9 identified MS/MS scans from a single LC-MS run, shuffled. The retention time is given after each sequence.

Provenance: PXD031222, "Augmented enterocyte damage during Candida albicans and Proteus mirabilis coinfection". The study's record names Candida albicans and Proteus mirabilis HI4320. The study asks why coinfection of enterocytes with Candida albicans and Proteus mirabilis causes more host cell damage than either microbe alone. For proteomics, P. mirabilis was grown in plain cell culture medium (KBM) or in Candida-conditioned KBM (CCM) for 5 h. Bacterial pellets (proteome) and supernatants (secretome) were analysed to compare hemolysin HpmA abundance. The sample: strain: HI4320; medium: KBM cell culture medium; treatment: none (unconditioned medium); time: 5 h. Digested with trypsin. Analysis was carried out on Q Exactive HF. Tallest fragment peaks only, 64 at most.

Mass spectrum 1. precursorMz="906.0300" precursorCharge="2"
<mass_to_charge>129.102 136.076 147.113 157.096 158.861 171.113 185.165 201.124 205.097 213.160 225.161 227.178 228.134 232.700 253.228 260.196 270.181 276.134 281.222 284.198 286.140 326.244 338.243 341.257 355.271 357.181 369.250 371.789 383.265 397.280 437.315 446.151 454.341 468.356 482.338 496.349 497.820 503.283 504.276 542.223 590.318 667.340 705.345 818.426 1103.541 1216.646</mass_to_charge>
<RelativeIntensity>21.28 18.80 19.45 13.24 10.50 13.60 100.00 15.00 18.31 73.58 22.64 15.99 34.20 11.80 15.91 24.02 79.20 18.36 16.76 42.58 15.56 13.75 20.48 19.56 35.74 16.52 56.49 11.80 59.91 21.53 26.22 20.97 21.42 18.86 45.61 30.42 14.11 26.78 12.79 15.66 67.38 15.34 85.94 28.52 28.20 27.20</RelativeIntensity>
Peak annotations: 147.113 y1, 260.196 y2, 503.283 y4, 590.318 y5, 705.345 y6, 818.426 y7, 1216.646 y11, 213.160 b2, 369.250 b4, 482.338 b5, 129.102 y1-H2O, 185.165 a2, 341.257 a4, 454.341 a5, 157.096 internal VG, 171.113 internal GL, 227.178 internal LL, 270.181 internal IVG, 284.198 internal GLL, 286.140 internal GEV, 383.265 internal IVGL, 397.280 internal GLLL, 446.151 internal N[+0.9840]SNE
Assignment: VIVGLLLGEVIN[+0.9840]SNELK - 0.98
tR = 163.8 min

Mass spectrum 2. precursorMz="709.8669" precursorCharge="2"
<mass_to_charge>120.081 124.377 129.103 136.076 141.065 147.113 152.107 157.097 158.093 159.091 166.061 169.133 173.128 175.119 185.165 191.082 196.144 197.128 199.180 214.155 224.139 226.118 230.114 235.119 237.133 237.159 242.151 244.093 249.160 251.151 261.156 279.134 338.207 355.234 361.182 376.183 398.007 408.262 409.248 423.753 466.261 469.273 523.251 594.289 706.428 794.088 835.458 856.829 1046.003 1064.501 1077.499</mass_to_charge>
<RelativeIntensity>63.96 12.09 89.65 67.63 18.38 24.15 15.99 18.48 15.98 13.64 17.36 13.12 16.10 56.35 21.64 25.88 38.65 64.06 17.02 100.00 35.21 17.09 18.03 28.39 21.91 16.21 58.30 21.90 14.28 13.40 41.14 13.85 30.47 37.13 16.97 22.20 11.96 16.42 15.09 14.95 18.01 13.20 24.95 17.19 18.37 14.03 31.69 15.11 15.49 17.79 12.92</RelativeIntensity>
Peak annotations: 147.113 y1, 261.156 y2, 376.183 y3, 523.251 y4, 594.289 y5, 1064.501 y10, 242.151 b2, 355.234 b3, 129.103 y1-H2O, 224.139 b2-H2O, 338.207 b3-NH3, 408.262 b4-H2O, 409.248 b4-NH3, 466.261 b5-NH3, 214.155 a2, 120.081 immonium F
Assignment: QLLAGVQDAFN[+0.9840]NK - 0.95
tR = 84.9 min

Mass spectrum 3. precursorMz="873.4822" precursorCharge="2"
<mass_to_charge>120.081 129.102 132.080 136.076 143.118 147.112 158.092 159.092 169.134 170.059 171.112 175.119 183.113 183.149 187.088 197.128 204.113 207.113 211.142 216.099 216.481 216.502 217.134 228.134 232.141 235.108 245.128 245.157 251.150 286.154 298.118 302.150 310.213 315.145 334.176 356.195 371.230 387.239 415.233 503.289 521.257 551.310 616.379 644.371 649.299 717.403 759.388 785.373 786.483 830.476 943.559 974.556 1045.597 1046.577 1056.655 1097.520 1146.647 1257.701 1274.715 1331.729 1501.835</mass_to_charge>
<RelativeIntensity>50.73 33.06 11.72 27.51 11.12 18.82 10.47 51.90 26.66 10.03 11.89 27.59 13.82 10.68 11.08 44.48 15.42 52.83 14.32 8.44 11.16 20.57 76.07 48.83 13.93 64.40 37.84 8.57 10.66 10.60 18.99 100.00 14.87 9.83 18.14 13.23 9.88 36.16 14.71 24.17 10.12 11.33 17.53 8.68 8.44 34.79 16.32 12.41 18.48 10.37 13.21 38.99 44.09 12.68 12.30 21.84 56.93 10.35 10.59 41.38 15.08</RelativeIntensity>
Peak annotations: 175.119 y1, 232.141 y2, 503.289 y5, 616.379 y6, 786.483 y8, 974.556 y10, 1045.597 y11, 1146.647 y12, 1274.715 y13, 1331.729 y14, 1501.835 y16, 245.128 b2, 302.150 b3, 415.233 b4, 158.092 y1-NH3, 217.134 a2, 387.239 a4, 143.118 internal GL-CO, 171.112 internal GL, 228.134 internal GLG, 356.195 internal GLGQ, 371.230 internal SGII, 120.081 immonium F
Assignment: PFGLGQTATSGIISALGR - 0.99
tR = 148.0 min

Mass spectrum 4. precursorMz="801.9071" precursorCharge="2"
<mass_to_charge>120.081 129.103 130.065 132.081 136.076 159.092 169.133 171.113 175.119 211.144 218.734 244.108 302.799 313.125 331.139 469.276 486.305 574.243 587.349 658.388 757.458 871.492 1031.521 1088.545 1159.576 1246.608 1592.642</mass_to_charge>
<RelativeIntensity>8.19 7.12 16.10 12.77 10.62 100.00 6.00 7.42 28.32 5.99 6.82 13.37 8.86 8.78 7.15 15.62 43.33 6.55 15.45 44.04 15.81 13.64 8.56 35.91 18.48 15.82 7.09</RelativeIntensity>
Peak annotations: 175.119 y1, 486.305 y4, 587.349 y5, 658.388 y6, 757.458 y7, 871.492 y8, 1031.521 y9, 1088.545 y10, 1159.576 y11, 1246.608 y12, 171.113 b2, 469.276 y4-NH3, 244.108 internal GW, 331.139 internal GWS, 159.092 immonium W
Assignment: IGWSAGC[+57.0215]NVATPTIR - 0.99
tR = 82.4 min

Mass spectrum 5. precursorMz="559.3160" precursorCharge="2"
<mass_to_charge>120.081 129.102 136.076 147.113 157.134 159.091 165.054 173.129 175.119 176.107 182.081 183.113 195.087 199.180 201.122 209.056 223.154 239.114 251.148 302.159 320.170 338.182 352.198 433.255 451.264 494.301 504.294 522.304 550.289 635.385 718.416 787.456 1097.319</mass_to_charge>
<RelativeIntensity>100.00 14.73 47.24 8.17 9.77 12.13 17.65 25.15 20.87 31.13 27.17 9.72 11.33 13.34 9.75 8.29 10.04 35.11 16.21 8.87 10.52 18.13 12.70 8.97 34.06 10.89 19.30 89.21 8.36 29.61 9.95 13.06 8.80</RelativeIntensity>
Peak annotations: 182.081 y1, 239.114 b2, 338.182 b3, 451.264 b4, 522.304 b5, 635.385 b6, 320.170 b3-H2O, 433.255 b4-H2O, 504.294 b5-H2O, 173.129 internal TV-CO, 183.113 internal TV-H2O, 201.122 internal TV, 136.076 immonium Y
Assignment: HTVIALTSIY - 0.99
tR = 96.4 min

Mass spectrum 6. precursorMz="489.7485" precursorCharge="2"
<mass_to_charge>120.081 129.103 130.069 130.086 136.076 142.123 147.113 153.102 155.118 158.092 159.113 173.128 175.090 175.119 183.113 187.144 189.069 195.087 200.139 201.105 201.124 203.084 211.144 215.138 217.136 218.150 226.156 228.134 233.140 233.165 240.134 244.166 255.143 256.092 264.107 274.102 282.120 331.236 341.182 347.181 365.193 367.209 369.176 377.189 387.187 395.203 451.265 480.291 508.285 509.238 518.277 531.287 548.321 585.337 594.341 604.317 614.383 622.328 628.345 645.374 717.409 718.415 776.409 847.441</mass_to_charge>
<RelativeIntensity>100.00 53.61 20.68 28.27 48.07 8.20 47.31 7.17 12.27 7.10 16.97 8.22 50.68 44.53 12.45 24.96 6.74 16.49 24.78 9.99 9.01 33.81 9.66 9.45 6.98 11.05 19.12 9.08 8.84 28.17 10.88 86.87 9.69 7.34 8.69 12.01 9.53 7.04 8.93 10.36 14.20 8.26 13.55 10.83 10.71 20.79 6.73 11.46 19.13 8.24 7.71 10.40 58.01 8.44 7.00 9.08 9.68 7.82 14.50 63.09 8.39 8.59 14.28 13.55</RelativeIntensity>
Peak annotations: 175.119 y1, 451.265 y3, 548.321 y4, 645.374 y5, 776.409 y6, 847.441 y7, 203.084 b2, 158.092 y1-NH3, 531.287 y4-NH3, 628.345 y5-NH3, 175.090 a2, 136.076 immonium Y
Assignment: MAMPPLYR - 0.99
tR = 65.3 min

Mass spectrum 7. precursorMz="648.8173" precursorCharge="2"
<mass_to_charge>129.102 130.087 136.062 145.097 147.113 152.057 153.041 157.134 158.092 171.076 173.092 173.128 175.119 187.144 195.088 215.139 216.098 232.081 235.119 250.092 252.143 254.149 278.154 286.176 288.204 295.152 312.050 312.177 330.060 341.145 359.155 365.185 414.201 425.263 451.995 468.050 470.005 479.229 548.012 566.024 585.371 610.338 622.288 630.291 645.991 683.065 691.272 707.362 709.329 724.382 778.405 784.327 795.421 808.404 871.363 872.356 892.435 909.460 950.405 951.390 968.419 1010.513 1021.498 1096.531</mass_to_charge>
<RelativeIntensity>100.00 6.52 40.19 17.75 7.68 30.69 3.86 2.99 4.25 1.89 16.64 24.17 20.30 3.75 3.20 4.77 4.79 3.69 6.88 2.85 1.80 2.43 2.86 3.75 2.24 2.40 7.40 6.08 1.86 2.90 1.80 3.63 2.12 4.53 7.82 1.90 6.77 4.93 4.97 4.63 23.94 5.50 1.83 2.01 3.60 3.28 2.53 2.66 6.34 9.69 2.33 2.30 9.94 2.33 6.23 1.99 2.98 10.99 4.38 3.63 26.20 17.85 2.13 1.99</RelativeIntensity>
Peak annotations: 147.113 y1, 278.154 y2, 365.185 y3, 479.229 y4, 784.327 y7, 871.363 y8, 968.419 y9, 129.102 y1-H2O, 130.087 y1-NH3, 950.405 y9-H2O, 951.390 y9-NH3, 173.128 a2
Assignment: SIKPSSSMNSMK - 0.99
tR = 20.1 min

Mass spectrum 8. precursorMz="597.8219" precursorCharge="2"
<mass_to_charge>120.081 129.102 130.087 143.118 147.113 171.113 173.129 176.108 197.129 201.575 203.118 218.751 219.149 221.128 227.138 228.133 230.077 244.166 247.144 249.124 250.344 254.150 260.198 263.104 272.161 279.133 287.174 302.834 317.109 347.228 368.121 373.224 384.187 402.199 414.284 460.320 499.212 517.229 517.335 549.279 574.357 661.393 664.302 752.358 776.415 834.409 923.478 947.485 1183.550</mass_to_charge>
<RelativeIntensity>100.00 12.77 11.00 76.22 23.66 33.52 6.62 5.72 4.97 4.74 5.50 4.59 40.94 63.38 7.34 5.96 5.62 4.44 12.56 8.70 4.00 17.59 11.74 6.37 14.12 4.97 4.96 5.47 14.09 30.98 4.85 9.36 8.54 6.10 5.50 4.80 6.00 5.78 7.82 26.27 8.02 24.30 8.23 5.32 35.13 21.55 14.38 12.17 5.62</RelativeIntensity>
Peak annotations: 147.113 y1, 260.198 y2, 347.228 y3, 460.320 y4, 517.335 y5, 574.357 y6, 661.393 y7, 776.415 y8, 923.478 y9, 171.113 b2, 272.161 b3, 129.102 y1-H2O, 130.087 y1-NH3, 254.150 b3-H2O, 143.118 a2, 244.166 a3, 221.128 internal TF-CO, 228.133 internal GGI, 249.124 internal TF, 263.104 internal FD, 317.109 internal DSGG, 120.081 immonium F
Assignment: GLTFDSGGISIK - 0.99
tR = 89.4 min

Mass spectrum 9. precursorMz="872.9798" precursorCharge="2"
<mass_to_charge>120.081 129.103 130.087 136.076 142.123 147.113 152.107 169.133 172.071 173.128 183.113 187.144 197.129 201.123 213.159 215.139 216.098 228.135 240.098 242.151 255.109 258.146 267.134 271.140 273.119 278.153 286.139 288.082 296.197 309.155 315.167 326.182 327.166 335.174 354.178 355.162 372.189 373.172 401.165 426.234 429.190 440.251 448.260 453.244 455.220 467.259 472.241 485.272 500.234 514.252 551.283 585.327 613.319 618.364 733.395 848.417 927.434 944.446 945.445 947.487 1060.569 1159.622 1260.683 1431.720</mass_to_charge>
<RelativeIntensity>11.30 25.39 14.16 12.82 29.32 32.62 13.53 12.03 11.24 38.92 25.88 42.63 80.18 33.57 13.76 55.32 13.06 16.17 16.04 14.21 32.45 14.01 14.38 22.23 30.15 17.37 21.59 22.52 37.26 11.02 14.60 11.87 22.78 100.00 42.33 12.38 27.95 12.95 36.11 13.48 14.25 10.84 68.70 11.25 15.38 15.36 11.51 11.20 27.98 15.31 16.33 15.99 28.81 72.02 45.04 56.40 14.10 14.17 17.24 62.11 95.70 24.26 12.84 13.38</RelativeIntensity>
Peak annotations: 147.113 y1, 278.153 y2, 335.174 y3, 448.260 y4, 618.364 y6, 733.395 y7, 848.417 y8, 947.487 y9, 1060.569 y10, 1260.683 y12, 215.139 b2, 485.272 b5, 129.103 y1-H2O, 130.087 y1-NH3, 197.129 b2-H2O, 296.197 b3-H2O, 467.259 b5-H2O, 187.144 a2, 172.071 internal GN, 173.128 internal TV-CO, 183.113 internal TV-H2O, 201.123 internal TV, 213.159 internal VL, 216.098 internal NT, 255.109 internal GNT-H2O, 258.146 internal TVG, 271.140 internal VGN, 273.119 internal GNT, 286.139 internal DGL, 288.082 internal DDG, 315.167 internal NTV, 372.189 internal TVGN, 401.165 internal DDGL
Assignment: LTVGNTVLVDDGLIGMK - 0.99
tR = 144.3 min